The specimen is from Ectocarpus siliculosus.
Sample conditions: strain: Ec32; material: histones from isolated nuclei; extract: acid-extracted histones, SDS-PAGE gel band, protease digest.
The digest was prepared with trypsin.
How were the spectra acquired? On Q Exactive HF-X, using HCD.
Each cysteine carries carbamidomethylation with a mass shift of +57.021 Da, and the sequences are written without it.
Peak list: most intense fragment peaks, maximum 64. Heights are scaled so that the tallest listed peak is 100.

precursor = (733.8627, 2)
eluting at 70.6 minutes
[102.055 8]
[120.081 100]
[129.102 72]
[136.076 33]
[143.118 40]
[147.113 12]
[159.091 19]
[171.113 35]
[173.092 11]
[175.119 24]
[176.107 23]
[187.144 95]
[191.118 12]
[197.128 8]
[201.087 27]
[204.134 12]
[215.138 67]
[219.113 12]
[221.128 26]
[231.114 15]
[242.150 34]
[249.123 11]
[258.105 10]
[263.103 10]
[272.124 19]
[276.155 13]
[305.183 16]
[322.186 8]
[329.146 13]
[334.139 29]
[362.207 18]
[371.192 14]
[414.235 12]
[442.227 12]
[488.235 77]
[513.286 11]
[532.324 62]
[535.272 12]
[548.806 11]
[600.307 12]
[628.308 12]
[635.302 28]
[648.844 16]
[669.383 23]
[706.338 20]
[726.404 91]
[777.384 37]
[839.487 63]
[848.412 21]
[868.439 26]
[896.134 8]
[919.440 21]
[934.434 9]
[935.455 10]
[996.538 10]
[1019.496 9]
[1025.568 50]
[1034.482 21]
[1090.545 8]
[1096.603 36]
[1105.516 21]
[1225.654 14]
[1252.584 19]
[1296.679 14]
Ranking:
1. TLFADAAAAFPDEK | 0.99
Mods: none
Formula: C67H99N15O22
Calculated monoisotopic mass: 1465.7089 Da
Precursor error: +1.3 ppm
Matched intensity: 39%
Backbone bonds with an ion: 9 of 13
Observed mass: 1465.711 Da
Order not shown by the fragments: T1-L2, D5-A6, P11-D12
Annotation: 102.055 = immonium E; 120.081 = immonium F; 129.102 = y1-H2O; 147.113 = y1; 187.144 = a2; 197.128 = b2-H2O; 215.138 = b2; 276.155 = y2; 329.146 = int. ADAA; 334.139 = int. FAD; 362.207 = b3; 488.235 = y4; 635.302 = y5; 706.338 = y6; 848.412 = y8; 1034.482 = y10; 1105.516 = y11; 1252.584 = y12
Probably mixed in: FTAEGVKEIDYKDLDTLKGYITETGK (4+), giving 204.134 = y2; 249.123 = b2; 305.183 = y3; 535.272 = y5; 868.439 = y8; 996.538 = y9; 1090.545 = b10